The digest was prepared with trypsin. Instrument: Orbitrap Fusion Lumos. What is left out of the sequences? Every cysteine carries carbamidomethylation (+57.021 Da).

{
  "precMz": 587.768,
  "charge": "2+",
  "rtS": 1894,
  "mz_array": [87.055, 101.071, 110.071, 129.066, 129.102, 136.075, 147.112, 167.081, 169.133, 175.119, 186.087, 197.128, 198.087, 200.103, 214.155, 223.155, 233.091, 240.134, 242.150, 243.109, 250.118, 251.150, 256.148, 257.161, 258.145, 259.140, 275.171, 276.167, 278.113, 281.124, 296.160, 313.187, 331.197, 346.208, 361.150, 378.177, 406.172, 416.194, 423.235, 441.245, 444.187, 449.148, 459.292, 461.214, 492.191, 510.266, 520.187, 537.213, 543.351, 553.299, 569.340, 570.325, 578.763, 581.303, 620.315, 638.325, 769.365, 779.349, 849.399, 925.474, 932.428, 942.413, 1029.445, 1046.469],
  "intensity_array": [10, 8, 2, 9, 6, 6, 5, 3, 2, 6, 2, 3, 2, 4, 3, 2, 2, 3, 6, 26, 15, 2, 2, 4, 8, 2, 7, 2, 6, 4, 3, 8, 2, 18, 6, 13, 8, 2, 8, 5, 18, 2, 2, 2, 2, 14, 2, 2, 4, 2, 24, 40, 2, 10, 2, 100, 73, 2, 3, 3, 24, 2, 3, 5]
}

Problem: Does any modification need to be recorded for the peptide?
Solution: None to report.

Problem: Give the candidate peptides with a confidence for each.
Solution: GANYMGASFTR
Certainty: very high

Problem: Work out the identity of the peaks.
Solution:
- imm(N), 87.06
- a2, 101.07
- b2, 129.07
- imm(Y), 136.08
- y1, 175.12
- int AN, 186.09
- b3, 243.11
- int NY-CO, 250.12
- y2-NH3, 259.14
- y2, 276.17
- int NY, 278.11
- a4, 378.18
- b4, 406.17
- y3, 423.24
- y4, 510.27
- b5-NH3, 520.19
- b5, 537.21
- precursor-H2O++, 578.76
- y5, 581.30
- y6-H2O, 620.32
- y6, 638.33
- y7, 769.37
- y8, 932.43
- y9-NH3, 1029.45
- y9, 1046.47

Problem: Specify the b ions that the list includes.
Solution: b2, b3, b4 and b5.

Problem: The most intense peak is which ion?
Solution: Assignment for m/z 638.325: y6, i.e. the last 6 residues (GASFTR), charge 1+.